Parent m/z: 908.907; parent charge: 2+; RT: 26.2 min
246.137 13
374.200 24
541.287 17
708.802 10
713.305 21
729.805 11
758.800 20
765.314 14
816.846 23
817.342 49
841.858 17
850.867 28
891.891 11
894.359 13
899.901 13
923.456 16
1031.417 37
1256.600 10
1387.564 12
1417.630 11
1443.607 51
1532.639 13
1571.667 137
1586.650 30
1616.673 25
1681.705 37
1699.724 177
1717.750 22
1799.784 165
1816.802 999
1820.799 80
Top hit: AITDC(cam)GFEHPSEVQQV (prob. 99%)
Modifications: carbamidomethylation on C5 | Chemical formula: C77H117N21O28S | Theoretical neutral mass: 1815.8098 Da | Explained intensity: 76% | Taxon: Periconia digitata | Termini: one end was not made by the enzyme | Order not fixed by the main ion series: A1-I2, T3-D4, C5-F7, P10-V13
Marked peaks:
precursor: 1816.80
b15: 1699.72
b14: 1571.67
b13: 1443.61
b9: 1031.42
b15-H2O: 1681.71
y3: 374.20
y14++: 816.85
b13-H2O++: 713.31
b15-NH3++: 841.86
y8: 923.46
b7: 765.31
precursor-H2O++: 899.90
b8: 894.36
y12++: 708.80

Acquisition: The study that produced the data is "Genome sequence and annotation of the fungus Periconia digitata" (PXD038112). Sample species: Periconia digitata. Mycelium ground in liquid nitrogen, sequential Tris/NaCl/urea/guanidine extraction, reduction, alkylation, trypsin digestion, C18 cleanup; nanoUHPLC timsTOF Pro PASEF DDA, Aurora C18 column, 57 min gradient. Sample conditions: strain: Y3 (CNCM I-4278); material: mycelium. Peptides were generated by digestion with trypsin. MS used: timsTOF Pro.